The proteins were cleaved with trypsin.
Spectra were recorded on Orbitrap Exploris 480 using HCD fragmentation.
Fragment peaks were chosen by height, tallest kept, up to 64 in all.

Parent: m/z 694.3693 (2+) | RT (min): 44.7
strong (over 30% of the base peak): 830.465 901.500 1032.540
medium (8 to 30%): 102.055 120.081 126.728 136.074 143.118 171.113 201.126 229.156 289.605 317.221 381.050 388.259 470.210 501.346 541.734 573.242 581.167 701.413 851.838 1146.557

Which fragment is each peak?
901.50 y9
830.47 y8
1032.54 y10
171.11 b2
143.12 a2
701.41 y7
470.21 b5-17
388.26 y4
501.35 y5
317.22 y3
102.06 Imm-E

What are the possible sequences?
GLANMAEEALAGLK
Assignment confidence: 99%
Alternative assignments: -